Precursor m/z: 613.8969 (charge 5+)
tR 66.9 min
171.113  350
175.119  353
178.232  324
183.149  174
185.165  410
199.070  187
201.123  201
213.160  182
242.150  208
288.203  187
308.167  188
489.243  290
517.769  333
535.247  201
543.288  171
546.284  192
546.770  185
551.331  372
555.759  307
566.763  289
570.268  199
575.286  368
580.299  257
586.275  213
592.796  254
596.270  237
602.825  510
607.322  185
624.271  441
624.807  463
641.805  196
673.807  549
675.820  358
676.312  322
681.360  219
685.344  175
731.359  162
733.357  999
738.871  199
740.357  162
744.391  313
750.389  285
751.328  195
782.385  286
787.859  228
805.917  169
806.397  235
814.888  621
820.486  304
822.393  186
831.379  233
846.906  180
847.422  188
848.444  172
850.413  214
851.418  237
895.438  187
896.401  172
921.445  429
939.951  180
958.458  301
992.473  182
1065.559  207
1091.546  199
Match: LGIAVIHGEAQDAESDLVDGRHS[+79.9663]PPM[+15.9949]VR
How sure: probable
Modified residues: phosphorylation on S23 and oxidation on M26
Formula: C126H206N39O46PS
Calculated mass: 3064.4437 Da
Precursor mass error: +1.4 ppm
Intensity explained: 34%
Bond coverage: 9 of 27
Protein's organism: Mus musculus
Precursor neutral mass: 3064.448 Da
Order taken from the database: L1-G2, I3-D12, A13-E14, D16-L17, G20-S23, P24-V27
Fragment ions:
- y1 +R, 175.119
- y5(2+), 308.167
- y9(2+), 566.763
- y10(2+) +D, 624.271
- y11(2+) +V, 673.807
- y13(2+) +DL, 787.859
- y14(2+) +S, 831.379
- b2 +LG, 171.113
- b12(2+), 602.825
- y5-64, 551.331
- y9-98(2+), 517.769
- y10-98(2+), 575.286
- y11-64(2+), 641.805
- y12-98(2+), 681.360
- y13-98(2+), 738.871
- y14-98(2+), 782.385
- y15-98(2+), 846.906
- y17-98(2+), 939.951
- b17-18(2+), 851.418
- internal-GIA, 242.150

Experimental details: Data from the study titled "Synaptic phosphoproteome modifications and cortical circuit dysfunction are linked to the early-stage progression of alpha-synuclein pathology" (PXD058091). Sample source (organism): Mus musculus. Experimental condition: strain: C57; material: sensorimotor cortex homogenate; treatment: monomeric alpha-synuclein (control); time: 3 months post-injection; extract: phosphopeptide enrichment (PolyMAC). The protease here was trypsin. Measured on Orbitrap Fusion Lumos (HCD).